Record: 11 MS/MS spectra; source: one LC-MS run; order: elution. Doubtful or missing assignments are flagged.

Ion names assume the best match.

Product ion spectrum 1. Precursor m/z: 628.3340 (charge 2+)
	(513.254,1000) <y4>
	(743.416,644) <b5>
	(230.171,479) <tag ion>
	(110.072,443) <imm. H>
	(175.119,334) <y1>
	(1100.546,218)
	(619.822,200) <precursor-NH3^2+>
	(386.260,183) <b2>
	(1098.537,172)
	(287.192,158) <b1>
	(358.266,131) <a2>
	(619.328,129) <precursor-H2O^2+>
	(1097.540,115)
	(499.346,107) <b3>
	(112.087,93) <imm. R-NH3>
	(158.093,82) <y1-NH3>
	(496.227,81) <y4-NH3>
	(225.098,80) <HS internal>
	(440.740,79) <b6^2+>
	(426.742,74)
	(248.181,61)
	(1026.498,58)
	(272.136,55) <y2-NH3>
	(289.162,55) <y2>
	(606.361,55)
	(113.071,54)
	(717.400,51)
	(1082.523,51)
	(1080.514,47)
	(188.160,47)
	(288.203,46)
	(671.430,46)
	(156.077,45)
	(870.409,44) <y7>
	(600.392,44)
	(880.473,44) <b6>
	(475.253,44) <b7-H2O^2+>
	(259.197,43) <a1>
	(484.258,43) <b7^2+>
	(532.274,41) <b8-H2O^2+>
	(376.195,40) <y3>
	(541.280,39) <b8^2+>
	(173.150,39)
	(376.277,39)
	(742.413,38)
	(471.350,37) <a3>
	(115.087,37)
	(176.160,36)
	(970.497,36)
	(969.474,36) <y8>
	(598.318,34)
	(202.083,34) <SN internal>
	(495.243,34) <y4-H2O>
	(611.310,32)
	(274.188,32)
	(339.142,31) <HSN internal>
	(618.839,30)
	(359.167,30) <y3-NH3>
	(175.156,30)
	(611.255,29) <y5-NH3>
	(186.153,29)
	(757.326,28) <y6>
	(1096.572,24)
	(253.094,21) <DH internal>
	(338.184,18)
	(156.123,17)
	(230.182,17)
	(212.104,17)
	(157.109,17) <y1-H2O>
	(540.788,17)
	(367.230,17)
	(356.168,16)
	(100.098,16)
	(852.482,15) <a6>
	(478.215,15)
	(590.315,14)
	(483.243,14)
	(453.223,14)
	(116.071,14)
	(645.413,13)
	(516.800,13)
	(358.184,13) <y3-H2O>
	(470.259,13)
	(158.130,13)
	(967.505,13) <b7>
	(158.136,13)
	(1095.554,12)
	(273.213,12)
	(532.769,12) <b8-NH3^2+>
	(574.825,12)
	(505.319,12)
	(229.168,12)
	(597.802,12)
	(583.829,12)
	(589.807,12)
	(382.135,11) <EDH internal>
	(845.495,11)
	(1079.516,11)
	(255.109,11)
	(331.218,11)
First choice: (tmt)-GVIEDHSNR 0.99
Modified residues: a TMT 6/10/11-plex tag on the N-terminus
Molecular formula: C49[13C]4H87N16[15N]O18
Residues the ladder does not order: E4-D5

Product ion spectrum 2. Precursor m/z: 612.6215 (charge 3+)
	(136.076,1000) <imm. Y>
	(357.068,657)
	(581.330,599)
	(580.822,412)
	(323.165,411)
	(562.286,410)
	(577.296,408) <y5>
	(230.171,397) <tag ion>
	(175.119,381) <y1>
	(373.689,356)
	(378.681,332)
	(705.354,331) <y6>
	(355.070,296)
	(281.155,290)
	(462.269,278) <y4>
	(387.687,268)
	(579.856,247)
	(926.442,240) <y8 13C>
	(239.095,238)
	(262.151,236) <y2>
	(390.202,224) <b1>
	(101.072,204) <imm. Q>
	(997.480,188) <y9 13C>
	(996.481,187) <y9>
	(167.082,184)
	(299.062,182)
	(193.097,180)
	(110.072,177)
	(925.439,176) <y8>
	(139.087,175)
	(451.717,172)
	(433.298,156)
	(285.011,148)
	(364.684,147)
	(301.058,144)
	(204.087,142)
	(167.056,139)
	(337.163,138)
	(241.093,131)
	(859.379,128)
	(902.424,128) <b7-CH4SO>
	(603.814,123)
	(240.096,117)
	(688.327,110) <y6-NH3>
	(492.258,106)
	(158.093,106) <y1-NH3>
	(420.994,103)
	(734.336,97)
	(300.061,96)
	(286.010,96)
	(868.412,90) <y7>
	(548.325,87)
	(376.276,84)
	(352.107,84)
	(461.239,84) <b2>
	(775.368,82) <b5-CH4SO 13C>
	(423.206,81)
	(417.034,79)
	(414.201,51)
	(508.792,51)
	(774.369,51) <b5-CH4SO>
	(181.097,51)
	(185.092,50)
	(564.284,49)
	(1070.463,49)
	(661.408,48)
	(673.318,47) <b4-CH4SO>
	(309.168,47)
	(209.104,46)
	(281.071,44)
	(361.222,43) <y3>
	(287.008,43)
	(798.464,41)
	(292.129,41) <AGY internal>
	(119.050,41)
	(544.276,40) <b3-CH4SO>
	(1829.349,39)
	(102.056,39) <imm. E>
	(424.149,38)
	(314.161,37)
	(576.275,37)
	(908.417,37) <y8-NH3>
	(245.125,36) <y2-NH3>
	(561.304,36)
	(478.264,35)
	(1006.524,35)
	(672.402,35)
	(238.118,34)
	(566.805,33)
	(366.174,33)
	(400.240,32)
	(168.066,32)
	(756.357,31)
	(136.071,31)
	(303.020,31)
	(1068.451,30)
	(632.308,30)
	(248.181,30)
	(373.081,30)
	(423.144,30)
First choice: (tmt)-C(cam)AM(ox)ETAGYQDTVSR via the M+2 peak 0.99
Modified residues: a TMT 6/10/11-plex tag on the N-terminus, carbamidomethylation on C1 and oxidation on M3
Molecular formula: C71[13C]4H121N20[15N]O28S2
Residues the ladder does not order: M3-T5

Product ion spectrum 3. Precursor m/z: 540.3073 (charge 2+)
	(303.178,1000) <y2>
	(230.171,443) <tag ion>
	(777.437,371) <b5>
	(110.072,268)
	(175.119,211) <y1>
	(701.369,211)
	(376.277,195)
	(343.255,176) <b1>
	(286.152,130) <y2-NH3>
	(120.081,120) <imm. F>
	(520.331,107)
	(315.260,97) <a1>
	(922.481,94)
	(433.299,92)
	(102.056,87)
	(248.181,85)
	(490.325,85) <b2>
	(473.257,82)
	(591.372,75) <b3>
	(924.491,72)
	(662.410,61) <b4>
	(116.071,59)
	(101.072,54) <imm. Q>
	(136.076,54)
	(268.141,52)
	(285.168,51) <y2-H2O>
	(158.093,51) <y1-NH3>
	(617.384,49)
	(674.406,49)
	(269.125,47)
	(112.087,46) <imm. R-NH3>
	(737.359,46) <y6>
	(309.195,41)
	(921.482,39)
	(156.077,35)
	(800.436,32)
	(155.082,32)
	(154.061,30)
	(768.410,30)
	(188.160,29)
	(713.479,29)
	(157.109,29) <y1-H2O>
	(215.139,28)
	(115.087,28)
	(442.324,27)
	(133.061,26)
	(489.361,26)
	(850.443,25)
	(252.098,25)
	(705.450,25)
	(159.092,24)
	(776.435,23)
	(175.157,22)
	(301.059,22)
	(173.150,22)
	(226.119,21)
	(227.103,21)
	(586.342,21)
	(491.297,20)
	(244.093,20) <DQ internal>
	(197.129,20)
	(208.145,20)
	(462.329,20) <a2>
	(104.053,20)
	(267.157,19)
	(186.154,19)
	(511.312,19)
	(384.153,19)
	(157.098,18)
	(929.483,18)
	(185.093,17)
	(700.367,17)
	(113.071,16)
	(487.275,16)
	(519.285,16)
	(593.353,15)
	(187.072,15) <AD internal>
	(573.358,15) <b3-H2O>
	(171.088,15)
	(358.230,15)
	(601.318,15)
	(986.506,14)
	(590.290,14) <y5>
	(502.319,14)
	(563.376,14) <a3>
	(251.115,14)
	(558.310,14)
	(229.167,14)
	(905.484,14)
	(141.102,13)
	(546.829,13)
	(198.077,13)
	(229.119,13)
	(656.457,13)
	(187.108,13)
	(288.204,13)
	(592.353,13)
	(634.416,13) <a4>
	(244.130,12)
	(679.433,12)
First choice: (tmt)-LFTADQR 0.98
Modified residues: a TMT 6/10/11-plex tag on the N-terminus
Molecular formula: C45[13C]4H79N12[15N]O14
Residues the ladder does not order: none

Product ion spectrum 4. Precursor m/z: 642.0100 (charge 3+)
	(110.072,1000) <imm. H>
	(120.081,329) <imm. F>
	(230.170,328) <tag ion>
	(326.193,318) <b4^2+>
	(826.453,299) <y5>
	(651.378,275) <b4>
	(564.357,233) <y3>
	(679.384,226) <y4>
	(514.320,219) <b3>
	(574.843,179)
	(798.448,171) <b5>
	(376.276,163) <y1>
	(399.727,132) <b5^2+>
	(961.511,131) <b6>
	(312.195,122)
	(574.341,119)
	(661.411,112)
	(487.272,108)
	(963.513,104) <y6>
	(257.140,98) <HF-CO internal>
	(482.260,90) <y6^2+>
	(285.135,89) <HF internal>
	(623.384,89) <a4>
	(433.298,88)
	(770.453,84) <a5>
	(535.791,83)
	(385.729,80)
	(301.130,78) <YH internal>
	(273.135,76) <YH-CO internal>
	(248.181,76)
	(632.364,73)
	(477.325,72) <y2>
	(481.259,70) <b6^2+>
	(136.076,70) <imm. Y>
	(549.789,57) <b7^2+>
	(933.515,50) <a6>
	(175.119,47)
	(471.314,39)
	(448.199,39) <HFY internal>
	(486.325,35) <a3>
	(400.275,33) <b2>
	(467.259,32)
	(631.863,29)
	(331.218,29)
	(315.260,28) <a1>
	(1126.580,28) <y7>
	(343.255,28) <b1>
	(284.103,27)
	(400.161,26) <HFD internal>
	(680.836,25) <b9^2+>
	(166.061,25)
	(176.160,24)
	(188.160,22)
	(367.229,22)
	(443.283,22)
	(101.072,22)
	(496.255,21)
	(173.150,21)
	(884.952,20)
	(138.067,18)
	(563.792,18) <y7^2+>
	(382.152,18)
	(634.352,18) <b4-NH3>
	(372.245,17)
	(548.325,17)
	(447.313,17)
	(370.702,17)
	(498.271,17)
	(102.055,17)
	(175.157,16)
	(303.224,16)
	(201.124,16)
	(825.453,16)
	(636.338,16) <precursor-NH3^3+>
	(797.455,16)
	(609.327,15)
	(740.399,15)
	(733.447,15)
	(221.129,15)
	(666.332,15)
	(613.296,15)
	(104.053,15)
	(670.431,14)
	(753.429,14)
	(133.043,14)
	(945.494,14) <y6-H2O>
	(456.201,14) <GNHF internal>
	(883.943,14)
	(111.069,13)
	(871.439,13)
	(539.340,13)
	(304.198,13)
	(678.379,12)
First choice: (tmt)-IGNHFYHFDSTK(tmt) 0.99
Modified residues: a TMT 6/10/11-plex tag on the N-terminus and a TMT 6/10/11-plex tag on K12
Molecular formula: C84[13C]8H132N20[15N]2O23
Residues the ladder does not order: none

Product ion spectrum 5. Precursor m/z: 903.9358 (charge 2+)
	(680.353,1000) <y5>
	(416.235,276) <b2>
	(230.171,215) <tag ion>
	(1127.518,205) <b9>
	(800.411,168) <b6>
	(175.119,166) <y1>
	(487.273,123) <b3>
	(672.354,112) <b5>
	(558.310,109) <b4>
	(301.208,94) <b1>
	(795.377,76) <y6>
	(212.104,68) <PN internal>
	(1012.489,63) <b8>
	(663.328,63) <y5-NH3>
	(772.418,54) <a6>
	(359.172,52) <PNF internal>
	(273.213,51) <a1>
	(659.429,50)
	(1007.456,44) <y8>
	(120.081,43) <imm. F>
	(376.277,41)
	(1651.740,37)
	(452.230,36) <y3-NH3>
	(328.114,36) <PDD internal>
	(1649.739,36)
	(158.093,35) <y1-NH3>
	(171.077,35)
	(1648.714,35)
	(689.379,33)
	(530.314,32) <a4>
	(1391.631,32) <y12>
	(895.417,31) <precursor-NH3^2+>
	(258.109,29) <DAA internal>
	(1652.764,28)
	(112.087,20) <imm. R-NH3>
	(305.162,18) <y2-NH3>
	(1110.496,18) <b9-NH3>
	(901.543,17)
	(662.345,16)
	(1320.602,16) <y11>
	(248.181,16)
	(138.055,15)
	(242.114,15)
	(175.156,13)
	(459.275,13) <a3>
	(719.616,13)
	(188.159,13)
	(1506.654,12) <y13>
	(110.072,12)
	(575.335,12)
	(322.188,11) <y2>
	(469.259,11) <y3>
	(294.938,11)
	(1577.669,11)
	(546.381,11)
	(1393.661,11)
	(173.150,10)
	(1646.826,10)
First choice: (tmt)-ADAANQPDDPNFFR 0.99
Modified residues: a TMT 6/10/11-plex tag on the N-terminus
Molecular formula: C76[13C]4H116N21[15N]O26
Residues the ladder does not order: P7-D8, P10-N11

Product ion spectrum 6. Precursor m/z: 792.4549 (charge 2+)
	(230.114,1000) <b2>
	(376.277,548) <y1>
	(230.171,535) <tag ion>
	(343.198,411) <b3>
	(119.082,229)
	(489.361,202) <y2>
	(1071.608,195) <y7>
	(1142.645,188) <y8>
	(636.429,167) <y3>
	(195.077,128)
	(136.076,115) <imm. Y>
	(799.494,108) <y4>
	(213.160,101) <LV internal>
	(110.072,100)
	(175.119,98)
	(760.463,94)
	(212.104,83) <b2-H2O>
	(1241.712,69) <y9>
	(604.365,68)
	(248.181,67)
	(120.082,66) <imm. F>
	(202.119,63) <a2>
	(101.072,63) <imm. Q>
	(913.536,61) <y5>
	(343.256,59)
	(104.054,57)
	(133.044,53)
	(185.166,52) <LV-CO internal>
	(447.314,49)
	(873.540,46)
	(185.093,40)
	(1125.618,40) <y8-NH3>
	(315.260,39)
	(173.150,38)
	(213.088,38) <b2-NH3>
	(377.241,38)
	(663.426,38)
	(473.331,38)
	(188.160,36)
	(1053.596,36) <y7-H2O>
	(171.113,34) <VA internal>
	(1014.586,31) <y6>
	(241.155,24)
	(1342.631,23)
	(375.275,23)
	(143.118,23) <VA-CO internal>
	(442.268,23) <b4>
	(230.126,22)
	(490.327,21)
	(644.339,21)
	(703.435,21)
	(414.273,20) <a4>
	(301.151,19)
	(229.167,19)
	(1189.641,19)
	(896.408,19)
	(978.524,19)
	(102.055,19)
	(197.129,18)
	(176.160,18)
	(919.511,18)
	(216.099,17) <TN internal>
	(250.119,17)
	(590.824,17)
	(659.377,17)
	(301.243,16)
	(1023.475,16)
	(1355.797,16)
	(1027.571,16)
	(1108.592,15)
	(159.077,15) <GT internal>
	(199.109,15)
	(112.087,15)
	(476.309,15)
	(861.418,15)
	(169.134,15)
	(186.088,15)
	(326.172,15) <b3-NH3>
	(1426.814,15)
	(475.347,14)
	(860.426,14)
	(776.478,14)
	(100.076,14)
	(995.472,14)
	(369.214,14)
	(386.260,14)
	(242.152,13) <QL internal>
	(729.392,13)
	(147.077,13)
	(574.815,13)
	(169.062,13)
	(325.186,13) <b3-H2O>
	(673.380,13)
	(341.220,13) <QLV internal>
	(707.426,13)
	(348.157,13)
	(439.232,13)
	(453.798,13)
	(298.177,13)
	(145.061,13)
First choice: TQLVAGTNYFIK(tmt) 0.99
Modified residues: a TMT 6/10/11-plex tag on K12
Molecular formula: C71[13C]4H119N16[15N]O20
Residues the ladder does not order: T1-Q2

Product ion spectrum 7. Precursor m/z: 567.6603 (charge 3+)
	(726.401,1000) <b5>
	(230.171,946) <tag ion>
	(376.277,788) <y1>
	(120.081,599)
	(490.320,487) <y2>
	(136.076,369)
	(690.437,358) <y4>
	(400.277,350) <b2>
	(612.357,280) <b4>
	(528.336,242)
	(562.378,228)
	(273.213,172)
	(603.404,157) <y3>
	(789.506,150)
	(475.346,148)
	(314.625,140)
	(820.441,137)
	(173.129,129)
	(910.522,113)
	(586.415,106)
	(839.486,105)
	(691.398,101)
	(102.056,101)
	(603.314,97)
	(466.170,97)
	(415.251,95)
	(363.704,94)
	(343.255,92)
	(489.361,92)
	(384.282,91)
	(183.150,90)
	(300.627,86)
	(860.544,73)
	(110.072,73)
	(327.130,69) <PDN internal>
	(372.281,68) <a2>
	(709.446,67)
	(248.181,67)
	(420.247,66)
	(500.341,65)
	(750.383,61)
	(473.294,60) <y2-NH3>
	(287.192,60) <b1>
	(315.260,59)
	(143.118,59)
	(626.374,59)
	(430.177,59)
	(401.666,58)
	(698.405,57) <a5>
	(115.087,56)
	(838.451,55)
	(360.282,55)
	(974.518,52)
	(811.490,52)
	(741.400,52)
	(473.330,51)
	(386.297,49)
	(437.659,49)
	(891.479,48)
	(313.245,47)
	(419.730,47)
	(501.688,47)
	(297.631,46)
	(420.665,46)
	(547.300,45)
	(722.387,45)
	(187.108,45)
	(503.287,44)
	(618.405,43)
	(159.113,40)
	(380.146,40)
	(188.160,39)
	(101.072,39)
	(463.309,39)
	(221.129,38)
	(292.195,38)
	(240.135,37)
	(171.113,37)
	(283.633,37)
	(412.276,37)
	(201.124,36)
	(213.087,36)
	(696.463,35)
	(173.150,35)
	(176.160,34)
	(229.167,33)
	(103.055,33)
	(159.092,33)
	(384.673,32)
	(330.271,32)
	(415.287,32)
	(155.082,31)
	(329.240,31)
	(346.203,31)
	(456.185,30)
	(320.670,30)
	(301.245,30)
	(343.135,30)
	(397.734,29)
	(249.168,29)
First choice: (tmt)-GLPDNVAN(deam)SLNK(tmt) 0.85; else another sequence or form 0.15
Modified residues: a TMT 6/10/11-plex tag on the N-terminus, deamidation on N8 and a TMT 6/10/11-plex tag on K12
Molecular formula: C68[13C]8H127N17[15N]2O24
Residues the ladder does not order: P3-D4, V6-N8

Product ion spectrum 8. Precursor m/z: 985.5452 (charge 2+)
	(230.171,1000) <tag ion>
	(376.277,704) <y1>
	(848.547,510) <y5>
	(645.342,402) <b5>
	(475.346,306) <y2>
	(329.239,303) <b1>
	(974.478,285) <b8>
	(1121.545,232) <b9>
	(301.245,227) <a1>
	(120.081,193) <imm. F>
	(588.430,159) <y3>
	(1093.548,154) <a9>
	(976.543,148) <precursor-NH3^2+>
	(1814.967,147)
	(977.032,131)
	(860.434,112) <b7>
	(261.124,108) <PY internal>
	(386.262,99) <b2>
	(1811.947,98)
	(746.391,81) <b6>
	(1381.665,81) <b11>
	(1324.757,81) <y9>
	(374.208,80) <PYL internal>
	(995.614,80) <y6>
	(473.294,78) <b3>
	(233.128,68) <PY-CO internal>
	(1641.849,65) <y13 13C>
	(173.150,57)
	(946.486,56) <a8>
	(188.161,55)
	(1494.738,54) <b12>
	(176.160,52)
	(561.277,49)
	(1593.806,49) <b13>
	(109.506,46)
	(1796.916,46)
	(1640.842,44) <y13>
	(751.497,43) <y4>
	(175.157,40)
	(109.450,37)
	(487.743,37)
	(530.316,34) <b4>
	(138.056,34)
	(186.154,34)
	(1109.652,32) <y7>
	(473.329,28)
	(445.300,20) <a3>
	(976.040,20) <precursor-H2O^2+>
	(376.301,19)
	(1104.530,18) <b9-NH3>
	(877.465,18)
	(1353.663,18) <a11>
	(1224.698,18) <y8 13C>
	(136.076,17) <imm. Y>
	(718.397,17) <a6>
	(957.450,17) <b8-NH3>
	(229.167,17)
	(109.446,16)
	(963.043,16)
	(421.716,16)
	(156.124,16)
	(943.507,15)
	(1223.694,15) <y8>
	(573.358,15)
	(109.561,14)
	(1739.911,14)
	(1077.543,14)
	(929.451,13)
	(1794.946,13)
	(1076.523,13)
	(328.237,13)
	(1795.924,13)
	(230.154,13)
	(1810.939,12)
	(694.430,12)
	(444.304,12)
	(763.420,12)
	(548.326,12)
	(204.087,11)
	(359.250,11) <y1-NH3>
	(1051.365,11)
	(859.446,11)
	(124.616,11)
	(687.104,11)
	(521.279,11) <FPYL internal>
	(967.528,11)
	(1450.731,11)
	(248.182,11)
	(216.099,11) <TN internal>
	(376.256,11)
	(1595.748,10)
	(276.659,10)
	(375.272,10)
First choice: (tmt)-VGSGDTNNFPYLVK(tmt) via the M+1 peak 0.99
Modified residues: a TMT 6/10/11-plex tag on the N-terminus and a TMT 6/10/11-plex tag on K14
Molecular formula: C84[13C]8H143N19[15N]2O26
Residues the ladder does not order: none

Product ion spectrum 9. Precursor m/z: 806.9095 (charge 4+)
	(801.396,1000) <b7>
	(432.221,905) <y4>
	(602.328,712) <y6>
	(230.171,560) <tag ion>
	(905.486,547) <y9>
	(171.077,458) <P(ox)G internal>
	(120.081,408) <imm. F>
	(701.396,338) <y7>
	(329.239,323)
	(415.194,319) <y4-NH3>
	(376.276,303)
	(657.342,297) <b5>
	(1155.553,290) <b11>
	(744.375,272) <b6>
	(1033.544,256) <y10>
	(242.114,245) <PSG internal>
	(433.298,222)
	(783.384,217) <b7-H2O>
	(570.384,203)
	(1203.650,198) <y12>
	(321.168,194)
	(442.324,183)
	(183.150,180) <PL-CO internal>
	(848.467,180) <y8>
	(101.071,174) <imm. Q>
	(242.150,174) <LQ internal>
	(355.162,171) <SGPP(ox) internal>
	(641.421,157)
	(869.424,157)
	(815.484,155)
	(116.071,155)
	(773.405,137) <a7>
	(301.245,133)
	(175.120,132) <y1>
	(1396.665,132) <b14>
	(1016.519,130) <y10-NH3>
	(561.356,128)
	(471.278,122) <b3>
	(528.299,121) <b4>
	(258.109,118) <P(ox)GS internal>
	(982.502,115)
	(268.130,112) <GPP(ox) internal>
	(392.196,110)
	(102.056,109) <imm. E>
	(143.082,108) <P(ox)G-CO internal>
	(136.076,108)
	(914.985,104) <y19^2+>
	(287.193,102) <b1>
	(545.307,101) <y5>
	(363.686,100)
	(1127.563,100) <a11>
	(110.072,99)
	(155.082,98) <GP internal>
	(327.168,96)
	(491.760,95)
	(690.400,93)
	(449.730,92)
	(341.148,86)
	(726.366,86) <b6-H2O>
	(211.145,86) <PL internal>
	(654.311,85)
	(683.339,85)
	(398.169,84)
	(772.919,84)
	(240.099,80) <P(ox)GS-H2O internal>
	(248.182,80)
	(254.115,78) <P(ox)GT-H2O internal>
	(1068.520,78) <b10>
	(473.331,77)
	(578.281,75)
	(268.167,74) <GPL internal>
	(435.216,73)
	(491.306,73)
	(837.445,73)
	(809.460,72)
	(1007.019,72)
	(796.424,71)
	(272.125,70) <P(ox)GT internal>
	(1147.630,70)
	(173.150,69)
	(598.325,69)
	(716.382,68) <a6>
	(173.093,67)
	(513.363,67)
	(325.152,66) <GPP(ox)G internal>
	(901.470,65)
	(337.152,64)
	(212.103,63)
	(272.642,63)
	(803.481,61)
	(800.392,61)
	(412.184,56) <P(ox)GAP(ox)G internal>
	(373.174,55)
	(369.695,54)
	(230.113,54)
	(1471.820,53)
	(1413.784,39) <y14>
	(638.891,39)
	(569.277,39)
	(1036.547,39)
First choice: (tmt)-GPSGESGPP(ox)GSP(ox)GAP(ox)GTSGPLGLQGFVGLP(ox)GSR 0.70; else another sequence or form 0.30

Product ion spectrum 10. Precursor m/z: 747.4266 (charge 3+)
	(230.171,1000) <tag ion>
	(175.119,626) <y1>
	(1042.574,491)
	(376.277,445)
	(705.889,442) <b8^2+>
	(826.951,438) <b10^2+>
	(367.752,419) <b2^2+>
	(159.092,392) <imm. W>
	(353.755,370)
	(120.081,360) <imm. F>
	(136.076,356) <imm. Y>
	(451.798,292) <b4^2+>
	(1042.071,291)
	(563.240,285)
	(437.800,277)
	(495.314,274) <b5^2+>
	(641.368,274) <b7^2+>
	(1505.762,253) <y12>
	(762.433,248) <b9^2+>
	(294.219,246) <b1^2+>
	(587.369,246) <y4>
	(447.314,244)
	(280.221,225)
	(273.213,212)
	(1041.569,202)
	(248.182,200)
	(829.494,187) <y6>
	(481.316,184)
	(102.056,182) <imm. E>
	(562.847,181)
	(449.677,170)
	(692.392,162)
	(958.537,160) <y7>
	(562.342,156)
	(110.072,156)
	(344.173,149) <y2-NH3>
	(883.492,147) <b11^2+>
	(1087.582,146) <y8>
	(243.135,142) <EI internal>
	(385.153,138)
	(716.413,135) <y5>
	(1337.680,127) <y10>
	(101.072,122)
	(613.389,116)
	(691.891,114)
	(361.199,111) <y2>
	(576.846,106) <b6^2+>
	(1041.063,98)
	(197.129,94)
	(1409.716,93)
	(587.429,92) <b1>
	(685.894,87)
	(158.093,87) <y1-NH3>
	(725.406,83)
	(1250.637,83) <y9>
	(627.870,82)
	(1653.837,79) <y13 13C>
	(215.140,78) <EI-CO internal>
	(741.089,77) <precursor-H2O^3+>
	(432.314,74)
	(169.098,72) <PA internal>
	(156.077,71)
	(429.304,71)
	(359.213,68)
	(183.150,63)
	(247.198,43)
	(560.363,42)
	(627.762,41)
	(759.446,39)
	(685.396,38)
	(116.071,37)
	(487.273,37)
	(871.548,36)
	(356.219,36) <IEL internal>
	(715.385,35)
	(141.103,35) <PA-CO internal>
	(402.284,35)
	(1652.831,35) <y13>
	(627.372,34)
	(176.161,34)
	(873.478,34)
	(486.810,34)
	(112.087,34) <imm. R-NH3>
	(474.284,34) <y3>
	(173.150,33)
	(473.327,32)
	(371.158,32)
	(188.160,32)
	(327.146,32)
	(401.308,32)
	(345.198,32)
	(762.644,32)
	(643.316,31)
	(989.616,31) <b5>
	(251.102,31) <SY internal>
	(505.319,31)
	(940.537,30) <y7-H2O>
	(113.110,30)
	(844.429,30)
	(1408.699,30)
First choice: (tmt)-K(tmt)FPASYEEIELLWR via the M+1 peak 0.99
Modified residues: a TMT 6/10/11-plex tag on the N-terminus and a TMT 6/10/11-plex tag on K1
Molecular formula: C101[13C]8H165N21[15N]2O27
Residues the ladder does not order: P3-A4

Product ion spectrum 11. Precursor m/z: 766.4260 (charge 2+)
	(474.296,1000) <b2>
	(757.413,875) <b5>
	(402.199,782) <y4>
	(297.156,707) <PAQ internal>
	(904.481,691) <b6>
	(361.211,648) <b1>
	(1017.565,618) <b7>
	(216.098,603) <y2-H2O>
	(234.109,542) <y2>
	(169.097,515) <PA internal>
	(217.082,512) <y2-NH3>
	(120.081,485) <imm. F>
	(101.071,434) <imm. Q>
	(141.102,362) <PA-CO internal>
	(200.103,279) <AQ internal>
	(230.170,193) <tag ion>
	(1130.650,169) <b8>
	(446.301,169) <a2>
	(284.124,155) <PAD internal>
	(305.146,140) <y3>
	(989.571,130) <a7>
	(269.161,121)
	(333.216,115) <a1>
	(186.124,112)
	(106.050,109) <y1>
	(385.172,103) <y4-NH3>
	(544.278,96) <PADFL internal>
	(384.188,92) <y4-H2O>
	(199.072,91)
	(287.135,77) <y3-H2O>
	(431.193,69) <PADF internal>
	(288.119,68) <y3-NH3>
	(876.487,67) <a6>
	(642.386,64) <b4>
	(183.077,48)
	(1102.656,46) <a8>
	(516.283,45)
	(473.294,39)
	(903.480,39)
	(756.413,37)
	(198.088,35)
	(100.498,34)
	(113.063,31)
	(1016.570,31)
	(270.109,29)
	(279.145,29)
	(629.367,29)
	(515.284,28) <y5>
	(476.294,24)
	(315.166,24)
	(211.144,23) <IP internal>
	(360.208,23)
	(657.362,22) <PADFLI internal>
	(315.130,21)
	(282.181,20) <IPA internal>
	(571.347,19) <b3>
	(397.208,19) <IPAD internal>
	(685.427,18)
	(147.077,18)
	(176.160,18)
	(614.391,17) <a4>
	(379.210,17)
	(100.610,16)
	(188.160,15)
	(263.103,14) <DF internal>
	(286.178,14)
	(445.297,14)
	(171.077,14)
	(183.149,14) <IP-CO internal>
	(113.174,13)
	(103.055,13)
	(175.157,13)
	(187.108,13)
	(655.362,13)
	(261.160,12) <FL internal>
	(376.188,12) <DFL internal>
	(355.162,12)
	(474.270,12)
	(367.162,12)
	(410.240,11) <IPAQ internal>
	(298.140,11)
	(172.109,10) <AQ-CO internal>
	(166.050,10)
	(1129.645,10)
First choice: (tmt)-MIPADFLIPAQS 0.99
Modified residues: a TMT 6/10/11-plex tag on the N-terminus
Molecular formula: C68[13C]4H115N14[15N]O19S
Residues the ladder does not order: none

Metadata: organism=Oreochromis niloticus niloticus. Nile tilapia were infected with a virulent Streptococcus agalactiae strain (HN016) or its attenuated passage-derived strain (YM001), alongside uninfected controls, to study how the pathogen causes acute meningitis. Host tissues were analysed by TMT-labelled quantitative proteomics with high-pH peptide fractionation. Tissue lysis in urea/SDS, reduction, alkylation, trypsin digestion, TMT labelling, pooling, high-pH reversed-phase fractionation, then nanoLC C18 with Q Exactive MS/MS (m/z 350-1300). Conditions of this sample: fraction: 5. Protein digestion was performed with trypsin. These are HCD spectra acquired on Q Exactive.